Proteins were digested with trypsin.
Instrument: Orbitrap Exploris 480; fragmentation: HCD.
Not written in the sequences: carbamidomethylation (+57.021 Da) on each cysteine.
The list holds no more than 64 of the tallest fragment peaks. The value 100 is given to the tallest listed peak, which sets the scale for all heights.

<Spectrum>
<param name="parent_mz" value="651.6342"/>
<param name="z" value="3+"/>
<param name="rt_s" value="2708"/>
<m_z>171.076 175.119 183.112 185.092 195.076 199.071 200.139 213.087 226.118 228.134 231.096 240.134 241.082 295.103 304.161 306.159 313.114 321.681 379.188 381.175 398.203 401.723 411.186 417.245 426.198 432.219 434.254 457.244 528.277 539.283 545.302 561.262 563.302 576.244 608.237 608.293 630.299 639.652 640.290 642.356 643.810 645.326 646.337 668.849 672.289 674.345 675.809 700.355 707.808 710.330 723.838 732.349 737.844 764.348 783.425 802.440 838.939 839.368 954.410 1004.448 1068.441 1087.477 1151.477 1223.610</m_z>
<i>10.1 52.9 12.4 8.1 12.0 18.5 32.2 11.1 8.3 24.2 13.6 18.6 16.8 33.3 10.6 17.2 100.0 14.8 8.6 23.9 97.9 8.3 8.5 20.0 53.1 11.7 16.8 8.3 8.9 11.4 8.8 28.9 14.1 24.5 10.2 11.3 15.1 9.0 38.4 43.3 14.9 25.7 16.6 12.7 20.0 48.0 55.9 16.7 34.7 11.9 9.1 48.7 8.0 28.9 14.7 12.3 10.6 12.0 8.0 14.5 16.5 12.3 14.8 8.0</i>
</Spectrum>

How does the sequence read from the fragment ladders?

Precursor m/z = 651.6342, charge = 3+, neutral mass = 1951.881 Da.

y series, C-terminal end first, starting from the mass of water plus a proton (19.018):
y1 175.119: +156.101 = R
y2 306.159: +131.040 = M
y3 434.254: +128.095 = K
y4 563.302: +129.048 = E
y5 710.330: +147.028 = M(+15.99)
y6 839.368: +129.038 = E
y7 954.410: +115.042 = D
y8 1068.441: +114.031 = N
Remaining mass between the last y ion and MH+: 884.45 = an unassigned stretch

Series: b; read from: N-terminus; start: a proton (1.007):
b? 199.071: +198.064 = an unassigned stretch
b? 313.114: +114.043 = N
b? 426.198: +113.084 = L/I
b? 539.283: +113.085 = L/I

Given the precursor mass, the b ion at 539.283 and the y ion at 1068.441 break bonds that are 346.17 apart: an unassigned stretch

These steps get as far as [gap 198.064]NLL[gap 346.17]NDEM(+15.99)EKMR, leaving the gaps open. L stands for leucine or isoleucine, which have the same mass.

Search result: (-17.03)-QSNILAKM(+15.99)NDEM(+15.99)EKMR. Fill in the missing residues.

The gap of 198.064 is (-17.03)-QS, calculated 198.064.
The gap of 346.17 is AKM(+15.99), calculated 346.167.
Calculated mass 1951.880 Da; observed 1951.881 Da.

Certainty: 0.99
Peak labels: a2 = 171.076; y1 = 175.119; b2 = 199.071; b3-H2O = 295.103; y2 = 306.159; b3 = 313.114; a4 = 398.203; y6-H2O 2+ = 411.186; b4 = 426.198; y3 = 434.254; b5 = 539.283; y4 = 563.302; y9-CH4SO 2+ = 576.244; y9 2+ = 608.237; precursor-CH4SO 3+ = 630.299; y10-CH4SO 2+ = 640.290; y5-CH4SO = 646.337; y10 2+ = 672.289; y11-CH4SO 2+ = 675.809; y11 2+ = 707.808; y5 = 710.330; y12-CH4SO 2+ = 732.349; y12 2+ = 764.348; y6 = 839.368; y7 = 954.410; y8-CH4SO = 1004.448; y8 = 1068.441; y9-CH4SO = 1151.477